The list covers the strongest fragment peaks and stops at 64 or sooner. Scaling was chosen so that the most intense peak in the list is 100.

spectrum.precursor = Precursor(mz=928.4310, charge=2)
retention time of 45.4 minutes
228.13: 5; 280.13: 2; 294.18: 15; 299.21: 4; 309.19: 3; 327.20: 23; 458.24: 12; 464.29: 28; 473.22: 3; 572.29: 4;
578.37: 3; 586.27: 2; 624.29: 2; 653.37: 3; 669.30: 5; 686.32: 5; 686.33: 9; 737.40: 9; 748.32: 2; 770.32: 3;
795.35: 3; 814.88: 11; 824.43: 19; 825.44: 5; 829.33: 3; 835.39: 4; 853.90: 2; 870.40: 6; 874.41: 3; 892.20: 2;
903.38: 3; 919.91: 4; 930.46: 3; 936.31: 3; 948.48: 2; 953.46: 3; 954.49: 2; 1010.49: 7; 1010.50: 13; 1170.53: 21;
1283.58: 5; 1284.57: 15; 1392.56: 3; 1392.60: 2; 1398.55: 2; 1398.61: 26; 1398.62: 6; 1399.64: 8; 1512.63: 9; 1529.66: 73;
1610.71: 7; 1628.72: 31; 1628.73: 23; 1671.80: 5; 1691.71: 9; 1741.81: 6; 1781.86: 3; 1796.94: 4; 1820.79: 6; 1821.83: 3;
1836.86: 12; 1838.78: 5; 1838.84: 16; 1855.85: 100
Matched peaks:
294.18	y2+ +FK
464.29	y4+ +GI
737.40	y6+ +C[Carbamidomethyl]I
824.43	y7+ +S
1010.50	y9+ +GE
1170.53	y10+ +C[Carbamidomethyl]
1284.57	y11+ +N
1398.61	y12+ +N
1529.66	y13+ +M
1628.72	y14+ +V
814.88	y14++
1741.81	y15+ +L
228.13	b2+ +NL
327.20	b3+ +V
458.24	b4+ +M
572.29	b5+ +N
686.33	b6+ +N
903.38	b8+ +C[Carbamidomethyl]G
1392.56	b12+
1512.63	y13-NH3+
1610.71	y14-H2O+
309.19	b3-H2O+
669.30	b6-NH3+
829.33	b7-NH3+
299.21	a3+
919.91	precursor-NH3++
1855.85	precursor+
Leading candidate: NLVMNNC[Carbamidomethyl]GESC[Carbamidomethyl]IGIFK (confidence 0.99)
PTMs: carbamidomethylation on C7 and carbamidomethylation on C11 | Matched intensity: 72% | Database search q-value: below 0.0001 | Observed mass: 1854.847 Da | Residues the ladder does not order: C11-I12, G13-I14, F15-K16

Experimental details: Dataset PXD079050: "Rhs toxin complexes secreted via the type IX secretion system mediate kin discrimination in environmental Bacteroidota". The analysed material came from Chryseobacterium nematophagum. Sample conditions: material: culture supernatant (secreted proteins); genotype: wild type; time: overnight culture; extract: TCA precipitation. Proteins were proteolysed with trypsin. Data acquired on timsTOF HT.